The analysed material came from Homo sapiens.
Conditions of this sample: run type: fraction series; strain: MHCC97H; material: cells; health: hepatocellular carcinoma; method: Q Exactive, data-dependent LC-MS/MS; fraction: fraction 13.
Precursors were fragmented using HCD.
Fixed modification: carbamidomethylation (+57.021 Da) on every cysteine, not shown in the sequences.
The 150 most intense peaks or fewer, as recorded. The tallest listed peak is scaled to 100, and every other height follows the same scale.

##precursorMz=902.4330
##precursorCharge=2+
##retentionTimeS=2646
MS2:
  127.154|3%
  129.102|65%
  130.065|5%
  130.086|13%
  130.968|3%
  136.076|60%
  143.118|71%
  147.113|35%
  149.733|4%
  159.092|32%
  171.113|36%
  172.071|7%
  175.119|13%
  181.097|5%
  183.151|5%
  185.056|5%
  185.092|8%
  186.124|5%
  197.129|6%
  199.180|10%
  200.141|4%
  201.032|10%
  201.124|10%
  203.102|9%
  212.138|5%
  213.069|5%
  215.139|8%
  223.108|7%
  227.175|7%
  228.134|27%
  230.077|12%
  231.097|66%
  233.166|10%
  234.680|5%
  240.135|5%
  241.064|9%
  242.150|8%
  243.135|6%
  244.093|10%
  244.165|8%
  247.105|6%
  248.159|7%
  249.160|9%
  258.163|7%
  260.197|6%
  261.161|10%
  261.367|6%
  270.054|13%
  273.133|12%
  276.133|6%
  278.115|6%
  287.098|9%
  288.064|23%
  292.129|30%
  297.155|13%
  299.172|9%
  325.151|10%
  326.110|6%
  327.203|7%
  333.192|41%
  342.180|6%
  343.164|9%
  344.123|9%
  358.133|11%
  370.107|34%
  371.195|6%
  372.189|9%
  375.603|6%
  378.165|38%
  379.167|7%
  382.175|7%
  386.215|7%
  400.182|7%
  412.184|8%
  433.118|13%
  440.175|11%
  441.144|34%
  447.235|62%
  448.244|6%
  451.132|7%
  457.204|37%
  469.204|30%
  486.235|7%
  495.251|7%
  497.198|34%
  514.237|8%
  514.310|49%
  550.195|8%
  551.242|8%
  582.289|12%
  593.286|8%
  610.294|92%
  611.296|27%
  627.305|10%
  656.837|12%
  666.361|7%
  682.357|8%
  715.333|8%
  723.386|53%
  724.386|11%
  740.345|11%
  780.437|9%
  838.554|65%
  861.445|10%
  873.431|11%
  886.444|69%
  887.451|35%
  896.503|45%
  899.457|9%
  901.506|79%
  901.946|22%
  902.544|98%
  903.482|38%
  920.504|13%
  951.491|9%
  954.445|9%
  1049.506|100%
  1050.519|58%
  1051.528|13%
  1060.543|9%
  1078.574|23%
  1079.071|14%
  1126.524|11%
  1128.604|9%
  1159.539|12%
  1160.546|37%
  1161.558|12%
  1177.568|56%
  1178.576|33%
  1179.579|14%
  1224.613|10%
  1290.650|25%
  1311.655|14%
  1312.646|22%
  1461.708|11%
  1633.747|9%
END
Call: GIGDGNLQYYLYNWK
Est. probability: 0.90
PTMs: none | Monoisotopic mass: 1802.8628 Da | Error: -6.3 ppm | Matched intensity: 48% | Bonds covered: 13 of 14 | Protein's organism: Homo sapiens | Residues the ladder does not order: G1-I2
Identified fragments: {"1049.506": "y7", "610.294": "y4", "143.118": "a2", "886.444": "y6", "129.102": "y1-H2O", "447.235": "y3", "136.076": "immonium Y", "1050.519": "y7 13C", "1177.568": "y8", "723.386": "y5", "333.192": "y2", "1160.546": "y8-NH3", "171.113": "b2", "887.451": "y6 13C", "147.113": "y1", "497.198": "b6-NH3", "1178.576": "y8 13C", "159.092": "immonium W", "292.129": "internal QY", "611.296": "y4 13C", "228.134": "b3", "1290.650": "y9", "1179.579": "y8 13C2", "130.086": "y1-NH3", "1051.528": "y7 13C2", "230.077": "internal GDG", "1161.558": "y8-NH3 13C", "724.386": "y5 13C", "1461.708": "y11", "627.305": "b7", "325.151": "b4-H2O", "1633.747": "y13", "372.189": "a5", "287.098": "internal DGN", "344.123": "internal GDGN", "343.164": "b4", "242.150": "internal LQ", "172.071": "internal GN", "382.175": "b5-H2O", "400.182": "b5", "278.115": "internal YN", "200.141": "a3"}